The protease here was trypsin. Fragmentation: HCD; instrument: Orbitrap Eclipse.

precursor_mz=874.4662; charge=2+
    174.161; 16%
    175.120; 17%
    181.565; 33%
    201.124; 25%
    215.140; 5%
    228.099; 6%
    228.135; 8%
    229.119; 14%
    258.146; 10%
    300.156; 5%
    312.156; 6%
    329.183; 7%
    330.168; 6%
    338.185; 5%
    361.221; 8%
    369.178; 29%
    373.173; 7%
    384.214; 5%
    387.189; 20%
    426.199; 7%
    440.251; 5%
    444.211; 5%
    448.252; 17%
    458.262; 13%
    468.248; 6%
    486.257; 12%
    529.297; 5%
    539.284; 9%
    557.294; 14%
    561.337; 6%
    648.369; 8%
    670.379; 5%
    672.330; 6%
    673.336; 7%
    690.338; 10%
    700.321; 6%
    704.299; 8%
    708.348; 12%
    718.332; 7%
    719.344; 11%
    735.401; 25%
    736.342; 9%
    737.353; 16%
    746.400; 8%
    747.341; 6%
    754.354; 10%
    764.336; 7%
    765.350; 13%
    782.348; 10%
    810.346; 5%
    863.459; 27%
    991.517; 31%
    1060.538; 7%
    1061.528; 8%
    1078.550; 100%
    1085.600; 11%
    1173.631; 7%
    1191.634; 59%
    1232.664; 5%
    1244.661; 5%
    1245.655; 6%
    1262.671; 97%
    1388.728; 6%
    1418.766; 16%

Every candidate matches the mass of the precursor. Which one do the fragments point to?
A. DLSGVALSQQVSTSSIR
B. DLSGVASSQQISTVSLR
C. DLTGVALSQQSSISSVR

Chosen: C (DLTGVALSQQSSISSVR). Ion types: b and y; matched: 3 for A, 3 for B and 18 for C.

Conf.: 0.99
Fragment annotation: y1 175.12; y3 361.22; y4 448.25; y5 561.34; y6 648.37; y7 735.40; y8 863.46; y9 991.52; y10 1078.55; y11 1191.63; y12 1262.67; y14 1418.77; b2 229.12; b3 330.17; b4 387.19; b5 486.26; b6 557.29; b7 670.38; y10-18 1060.54; y10-17 1061.53; y11-18 1173.63; y12-18 1244.66; y12-17 1245.66; b3-18 312.16; b4-18 369.18; b5-18 468.25; b6-18 539.28; a2 201.12; a5 458.26; a6 529.30; LT internal 215.14; GVA internal 228.14; TGV internal 258.15; LSQ internal 329.18